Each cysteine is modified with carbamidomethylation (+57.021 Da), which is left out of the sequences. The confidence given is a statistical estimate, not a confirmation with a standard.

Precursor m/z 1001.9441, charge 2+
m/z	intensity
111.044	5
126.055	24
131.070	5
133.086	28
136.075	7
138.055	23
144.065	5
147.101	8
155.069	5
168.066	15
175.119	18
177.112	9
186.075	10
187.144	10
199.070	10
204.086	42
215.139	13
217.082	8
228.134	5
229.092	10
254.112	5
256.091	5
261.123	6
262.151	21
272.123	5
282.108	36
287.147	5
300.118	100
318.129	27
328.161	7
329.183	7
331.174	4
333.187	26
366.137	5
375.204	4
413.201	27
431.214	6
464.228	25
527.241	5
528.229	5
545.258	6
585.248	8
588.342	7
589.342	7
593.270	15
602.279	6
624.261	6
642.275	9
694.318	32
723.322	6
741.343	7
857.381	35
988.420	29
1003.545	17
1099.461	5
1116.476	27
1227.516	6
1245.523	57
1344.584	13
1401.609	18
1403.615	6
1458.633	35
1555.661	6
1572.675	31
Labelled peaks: 175.12 y1 +R, 262.15 y2 +S, 333.19 y3 +A, 464.23 y4 +M, 593.27 y5 +E, 694.32 y6 +T, 857.38 y7 +Y, 988.42 y8 +M, 1116.48 y9 +Q, 1245.52 y10 +E, 1344.58 y11 +V, 1401.61 y12 +G, 1458.63 y13 +G, 1572.68 y14 +N, 217.08 b2 +DT, 318.13 b3 +T, 431.21 b4 +L, 545.26 b5 +N, 602.28 b6 +G, 1099.46 y9-NH3, 1227.52 y10-H2O, 1555.66 y14-NH3, 199.07 b2-H2O, 300.12 b3-H2O, 413.20 b4-H2O, 527.24 b5-H2O, 528.23 b5-NH3, 585.25 b6-NH3, 642.28 b7-NH3, 741.34 b8-NH3, 187.14 int(TL-CO), 215.14 int(TL), 228.13 int(LN), 229.09 int(NGG), 328.16 int(NGGV), 329.18 int(TLN), 136.08 immonium Y
Possible sequences:
- DTTLNGGVEQMYTEMASR	0.99
Modifications: none
Precursor mass error: -1.8 ppm
Backbone bonds with an ion: 16 of 17
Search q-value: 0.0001
Observed mass: 2001.874 Da
Order taken from the database: D1-T2

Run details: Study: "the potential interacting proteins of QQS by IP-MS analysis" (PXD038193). The sample derives from Arabidopsis thaliana. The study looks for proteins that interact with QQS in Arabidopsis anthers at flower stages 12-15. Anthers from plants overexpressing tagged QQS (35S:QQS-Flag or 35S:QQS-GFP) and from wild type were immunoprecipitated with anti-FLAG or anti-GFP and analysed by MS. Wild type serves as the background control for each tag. The proteins had been digested by trypsin. Fragmentation: HCD; instrument: LTQ.